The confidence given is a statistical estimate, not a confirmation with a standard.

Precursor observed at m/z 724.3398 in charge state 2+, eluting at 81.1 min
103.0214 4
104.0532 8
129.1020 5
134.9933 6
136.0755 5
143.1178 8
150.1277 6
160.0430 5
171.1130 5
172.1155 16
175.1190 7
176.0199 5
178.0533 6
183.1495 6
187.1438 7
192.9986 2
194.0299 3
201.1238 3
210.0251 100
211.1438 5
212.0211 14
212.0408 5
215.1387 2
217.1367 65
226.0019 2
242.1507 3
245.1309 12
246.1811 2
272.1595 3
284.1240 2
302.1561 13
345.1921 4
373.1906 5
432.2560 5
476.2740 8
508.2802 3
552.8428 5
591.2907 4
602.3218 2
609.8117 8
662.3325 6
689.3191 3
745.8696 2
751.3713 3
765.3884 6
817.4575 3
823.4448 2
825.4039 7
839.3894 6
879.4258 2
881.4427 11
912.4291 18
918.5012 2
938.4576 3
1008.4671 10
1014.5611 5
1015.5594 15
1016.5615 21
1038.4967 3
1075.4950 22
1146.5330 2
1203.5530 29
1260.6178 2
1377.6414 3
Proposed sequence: MIGAYSYADTEVK
Probability correct: 0.99
Matched intensity: 39%
Backbone bonds with an ion: 9 of 12
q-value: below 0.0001
Taxon: Pseudomonas aeruginosa
Stretches of unproven order: M1-I2, T10-E11, V12-K13
What each peak is: [(246.1811, "y2+ +VK"), (476.2740, "y4+ +TE"), (591.2907, "y5+ +D"), (662.3325, "y6+ +A"), (825.4039, "y7+ +Y"), (912.4291, "y8+ +S"), (1075.4950, "y9+ +Y"), (1146.5330, "y10+ +A"), (1203.5530, "y11+ +G"), (245.1309, "b2+ +MI"), (302.1561, "b3+ +G"), (373.1906, "b4+ +A"), (129.1020, "y1-H2O+"), (839.3894, "b8-H2O+"), (217.1367, "a2+"), (242.1507, "int(IGA)"), (104.0532, "immonium M"), (136.0755, "immonium Y")]

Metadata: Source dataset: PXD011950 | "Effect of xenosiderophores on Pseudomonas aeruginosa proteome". The sample derives from Pseudomonas aeruginosa PAO1. The sample: strain: PAO1; material: cell lysate; medium: iron-starvation medium. Digest: trypsin. Data acquired on Q Exactive.